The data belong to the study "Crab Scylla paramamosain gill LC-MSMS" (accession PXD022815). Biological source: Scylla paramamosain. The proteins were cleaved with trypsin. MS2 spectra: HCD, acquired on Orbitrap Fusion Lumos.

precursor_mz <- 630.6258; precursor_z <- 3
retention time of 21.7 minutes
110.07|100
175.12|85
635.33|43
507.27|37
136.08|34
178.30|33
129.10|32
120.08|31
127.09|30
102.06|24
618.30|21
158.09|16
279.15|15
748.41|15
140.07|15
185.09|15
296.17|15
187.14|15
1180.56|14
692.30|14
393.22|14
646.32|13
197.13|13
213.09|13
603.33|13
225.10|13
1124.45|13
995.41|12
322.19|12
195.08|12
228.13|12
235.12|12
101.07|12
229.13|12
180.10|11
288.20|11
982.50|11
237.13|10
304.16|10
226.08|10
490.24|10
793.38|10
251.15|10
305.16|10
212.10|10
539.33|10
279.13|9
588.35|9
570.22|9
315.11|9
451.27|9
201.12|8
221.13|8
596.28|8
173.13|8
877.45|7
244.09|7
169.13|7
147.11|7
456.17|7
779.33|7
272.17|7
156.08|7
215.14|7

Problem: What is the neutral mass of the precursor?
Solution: Evaluating 3 × (m/z − 1.00728) gives 1888.856 Da.

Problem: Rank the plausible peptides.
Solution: ETENVHSSEEIQNAFR - almost certain

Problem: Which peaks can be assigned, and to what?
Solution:
- imm. Q, 101.07
- a1, 102.06
- imm. H, 110.07
- imm. F, 120.08
- y1-NH3, 158.09
- y1, 175.12
- b2-H2O, 213.09
- internal-HS, 225.10
- internal-EN-H2O, 226.08
- internal-VH, 237.13
- internal-EN, 244.09
- y2-NH3, 305.16
- y2, 322.19
- y3, 393.22
- b4-H2O, 456.17
- y4-NH3, 490.24
- y4, 507.27
- y5-NH3, 618.30
- y5, 635.33
- b12^2, 692.30
- y6, 748.41
- b7-H2O, 779.33
- y7, 877.45
- b9-H2O, 995.41
- b10-H2O, 1124.45
- y10, 1180.56

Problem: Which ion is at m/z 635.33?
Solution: The peak at m/z 635.33 is the ion y5, which here means the last 5 residues (QNAFR), charge 1+.

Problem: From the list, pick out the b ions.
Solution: b12.